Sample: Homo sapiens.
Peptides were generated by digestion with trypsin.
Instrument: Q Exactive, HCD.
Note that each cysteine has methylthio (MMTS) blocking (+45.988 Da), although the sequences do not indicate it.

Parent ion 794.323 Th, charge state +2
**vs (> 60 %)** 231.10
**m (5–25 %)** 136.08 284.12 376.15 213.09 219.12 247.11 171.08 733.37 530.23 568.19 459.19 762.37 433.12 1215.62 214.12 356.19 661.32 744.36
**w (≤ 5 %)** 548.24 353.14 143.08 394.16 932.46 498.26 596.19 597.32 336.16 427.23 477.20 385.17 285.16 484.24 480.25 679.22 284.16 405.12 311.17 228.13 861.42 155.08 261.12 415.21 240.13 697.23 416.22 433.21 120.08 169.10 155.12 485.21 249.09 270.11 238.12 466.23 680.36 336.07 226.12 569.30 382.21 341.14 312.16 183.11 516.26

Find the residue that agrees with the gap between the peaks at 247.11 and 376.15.
Observed difference: 129.04. Matching residue: glutamate (E). Residue mass: 129.04.

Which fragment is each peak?
231.10 y2 +PD; 394.16 y3 +Y; 247.11 b2 +M(ox)V; 376.15 b3 +E; 477.20 b4 +T; 548.24 b5 +A; 661.32 b6 +L; 762.37 b7 +T; 213.09 y2-H2O; 596.19 y5-H2O; 183.11 b2-CH4SO; 312.16 b3-CH4SO; 459.19 b4-H2O; 484.24 b5-CH4SO; 530.23 b5-H2O; 597.32 b6-CH4SO; 744.36 b7-H2O; 219.12 a2; 261.12 int. YP; 284.12 int. PDA; 336.07 int. DAC; 385.17 int. TPDA; 433.12 int. PDAC; 136.08 imm(Y)

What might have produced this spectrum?
M(ox)VETALTPDACYPD (prob. 99%)

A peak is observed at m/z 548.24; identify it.
Ion b5 is the peak at m/z 548.24: the first 5 residues (MVETA), charge 1+.

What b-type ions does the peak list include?
b2, b3, b4, b5, b6 and b7.

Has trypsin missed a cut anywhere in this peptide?
No, none.